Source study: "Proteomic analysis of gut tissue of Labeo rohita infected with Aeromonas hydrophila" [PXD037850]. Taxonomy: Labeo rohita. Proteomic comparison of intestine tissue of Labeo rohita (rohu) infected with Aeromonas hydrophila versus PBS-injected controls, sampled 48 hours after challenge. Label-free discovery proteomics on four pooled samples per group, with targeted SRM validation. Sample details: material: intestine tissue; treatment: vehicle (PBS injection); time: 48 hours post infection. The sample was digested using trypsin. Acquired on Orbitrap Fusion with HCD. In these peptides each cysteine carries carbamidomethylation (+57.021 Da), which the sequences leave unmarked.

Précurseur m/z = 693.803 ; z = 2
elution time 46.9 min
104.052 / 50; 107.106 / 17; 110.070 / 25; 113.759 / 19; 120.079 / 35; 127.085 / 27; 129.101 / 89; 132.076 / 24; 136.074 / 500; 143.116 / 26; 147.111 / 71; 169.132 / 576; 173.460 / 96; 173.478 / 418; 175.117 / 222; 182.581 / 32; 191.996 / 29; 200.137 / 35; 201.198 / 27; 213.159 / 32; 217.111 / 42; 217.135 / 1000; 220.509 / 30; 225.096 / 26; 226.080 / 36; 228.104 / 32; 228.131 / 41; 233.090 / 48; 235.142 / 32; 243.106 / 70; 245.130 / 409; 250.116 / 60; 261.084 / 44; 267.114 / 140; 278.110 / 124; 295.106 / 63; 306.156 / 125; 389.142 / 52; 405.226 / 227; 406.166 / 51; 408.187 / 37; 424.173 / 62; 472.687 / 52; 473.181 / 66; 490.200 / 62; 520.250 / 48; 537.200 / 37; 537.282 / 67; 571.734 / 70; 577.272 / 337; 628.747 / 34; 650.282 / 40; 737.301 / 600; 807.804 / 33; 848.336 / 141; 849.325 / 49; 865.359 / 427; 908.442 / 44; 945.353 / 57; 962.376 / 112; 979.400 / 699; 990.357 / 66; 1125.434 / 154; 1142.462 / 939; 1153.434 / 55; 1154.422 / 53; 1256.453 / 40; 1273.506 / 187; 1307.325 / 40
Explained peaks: 104.052 immonium M, 136.074 immonium Y, 175.117 y(1), 217.135 a(2), 243.106 internal NQ, 245.130 b(2), 250.116 internal YN-CO, 267.114 internal MY-CO, 278.110 internal YN, 295.106 internal MY, 306.156 y(2), 405.226 y(3), 406.166 internal YNQ, 408.187 b(3), 424.173 y(7)-H2O(2+), 490.200 y(8)(2+), 520.250 y(4), 571.734 y(9)(2+), 577.272 y(5), 628.747 y(10)-NH3(2+), 737.301 y(6), 848.336 y(7)-NH3, 849.325 b(7)-H2O, 865.359 y(7), 962.376 y(8)-NH3, 979.400 y(8), 1125.434 y(9)-NH3, 1142.462 y(9), 1273.506 y(10)
Peptide matches:
#1 IMYNQCGDVMR (99%)
Elemental formula: C56H91N17O18S3
Intensity explained: 73%
Cleavages seen: 10 of 10
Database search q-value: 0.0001
Source protein: Myosin light polypeptide 6-like isoform X2 (ROHU_011726, A0A498LIL1)
Measured neutral mass: 1385.591 Da
Residues the ladder does not order: none